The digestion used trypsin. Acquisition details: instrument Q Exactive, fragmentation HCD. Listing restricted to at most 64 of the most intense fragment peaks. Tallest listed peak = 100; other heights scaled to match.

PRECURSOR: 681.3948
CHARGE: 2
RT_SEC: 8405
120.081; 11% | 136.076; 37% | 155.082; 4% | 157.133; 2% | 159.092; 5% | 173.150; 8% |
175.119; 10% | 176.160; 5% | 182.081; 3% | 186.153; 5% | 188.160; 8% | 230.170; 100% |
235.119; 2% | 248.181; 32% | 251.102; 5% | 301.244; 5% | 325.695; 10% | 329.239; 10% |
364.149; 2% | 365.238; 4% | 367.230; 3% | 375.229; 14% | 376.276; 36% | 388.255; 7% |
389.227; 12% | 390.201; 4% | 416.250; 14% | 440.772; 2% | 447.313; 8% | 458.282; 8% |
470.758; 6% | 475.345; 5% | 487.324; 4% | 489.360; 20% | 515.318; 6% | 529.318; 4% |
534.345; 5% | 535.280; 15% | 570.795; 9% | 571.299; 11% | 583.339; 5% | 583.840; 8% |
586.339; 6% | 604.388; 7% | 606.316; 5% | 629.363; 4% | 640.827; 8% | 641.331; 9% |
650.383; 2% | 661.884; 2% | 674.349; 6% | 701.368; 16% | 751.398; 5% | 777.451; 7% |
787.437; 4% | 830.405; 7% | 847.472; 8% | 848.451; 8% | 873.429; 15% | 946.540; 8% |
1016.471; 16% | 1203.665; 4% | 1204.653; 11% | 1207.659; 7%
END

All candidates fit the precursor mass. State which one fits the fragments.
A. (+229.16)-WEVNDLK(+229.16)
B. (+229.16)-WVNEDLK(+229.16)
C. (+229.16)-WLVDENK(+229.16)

Answer: B
Matched b and y ions per candidate: 6 for A, 9 for B and 3 for C.

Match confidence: 0.99
Interpreted peaks: 159.09: imm(W), 230.17: whole tag, 376.28: y1, 388.26: a1, 416.25: b1, 487.32: a2, 489.36: y2, 515.32: b2, 604.39: y3, 629.36: b3, 847.47: y5, 873.43: b5, 946.54: y6